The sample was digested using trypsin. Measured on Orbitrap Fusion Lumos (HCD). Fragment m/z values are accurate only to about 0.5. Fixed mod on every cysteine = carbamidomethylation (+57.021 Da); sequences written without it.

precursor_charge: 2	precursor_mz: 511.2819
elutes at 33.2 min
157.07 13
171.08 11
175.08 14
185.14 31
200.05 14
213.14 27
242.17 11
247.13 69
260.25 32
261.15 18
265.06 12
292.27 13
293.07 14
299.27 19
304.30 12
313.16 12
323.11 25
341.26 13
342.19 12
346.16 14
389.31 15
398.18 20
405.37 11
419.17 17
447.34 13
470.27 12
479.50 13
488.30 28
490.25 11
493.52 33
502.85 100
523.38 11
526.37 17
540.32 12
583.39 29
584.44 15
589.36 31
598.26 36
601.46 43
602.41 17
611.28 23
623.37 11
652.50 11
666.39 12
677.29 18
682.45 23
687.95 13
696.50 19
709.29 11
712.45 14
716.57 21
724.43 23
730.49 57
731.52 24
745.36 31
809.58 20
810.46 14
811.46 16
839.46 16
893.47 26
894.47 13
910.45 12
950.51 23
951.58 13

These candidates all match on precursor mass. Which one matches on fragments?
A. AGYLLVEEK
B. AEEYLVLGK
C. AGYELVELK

C: AGYELVELK.

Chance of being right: 0.99
Peaks accounted for:
- 260.25: y2 +LK
- 389.31: y3 +E
- 488.30: y4 +V
- 601.46: y5 +L
- 730.49: y6 +E
- 893.47: y7 +Y
- 447.34: y7++
- 950.51: y8 +G
- 242.17: y2-H2O
- 470.27: y4-H2O
- 583.39: y5-H2O
- 712.45: y6-H2O
- 292.27: b3 or y5-H2O++
- 602.41: y5 isotope
- 731.52: y6 isotope
- 894.47: y7 isotope
- 951.58: y8 isotope